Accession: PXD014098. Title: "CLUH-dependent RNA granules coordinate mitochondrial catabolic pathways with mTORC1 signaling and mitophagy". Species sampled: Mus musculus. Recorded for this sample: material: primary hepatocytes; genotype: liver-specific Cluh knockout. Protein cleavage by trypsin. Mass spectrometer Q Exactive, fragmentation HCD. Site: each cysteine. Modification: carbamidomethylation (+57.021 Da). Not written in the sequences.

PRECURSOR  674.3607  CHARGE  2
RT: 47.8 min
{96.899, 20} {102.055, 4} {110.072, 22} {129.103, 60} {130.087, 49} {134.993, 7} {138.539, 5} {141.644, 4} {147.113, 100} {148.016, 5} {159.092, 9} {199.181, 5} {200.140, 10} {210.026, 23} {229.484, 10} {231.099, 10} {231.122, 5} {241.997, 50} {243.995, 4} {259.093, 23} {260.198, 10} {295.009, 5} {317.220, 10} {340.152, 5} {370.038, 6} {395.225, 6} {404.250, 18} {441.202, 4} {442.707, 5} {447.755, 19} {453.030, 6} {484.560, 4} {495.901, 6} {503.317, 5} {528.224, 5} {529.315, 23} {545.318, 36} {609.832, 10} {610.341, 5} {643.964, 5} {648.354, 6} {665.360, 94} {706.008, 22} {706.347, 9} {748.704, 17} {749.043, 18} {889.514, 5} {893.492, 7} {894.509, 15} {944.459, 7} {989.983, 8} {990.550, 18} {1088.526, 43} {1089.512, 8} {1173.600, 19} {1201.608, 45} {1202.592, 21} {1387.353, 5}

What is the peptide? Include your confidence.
{"EEVTTREVSGIK": "almost certain, 99%"}

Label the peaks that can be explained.
147.113: y1+
260.198: y2+
317.220: y3+
404.250: y4+
503.317: y5+
889.514: y8+
545.318: y10++
259.093: b2+
1088.526: b10+
1201.608: b11+
129.103: y1-H2O+
130.087: y1-NH3+
340.152: b3-H2O+
441.202: b4-H2O+
102.055: a1+
231.099: a2+
665.360: parent-H2O++

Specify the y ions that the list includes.
y1, y2, y3, y4, y5, y8 and y10.

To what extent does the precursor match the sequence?
Compared with the calculated m/z (674.3594), the error amounts to +2.0 ppm.

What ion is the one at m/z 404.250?
The ion observed at m/z 404.250 is y4+. It represents the last 4 residues (SGIK), charge 1+.

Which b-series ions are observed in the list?
b2, b10 and b11.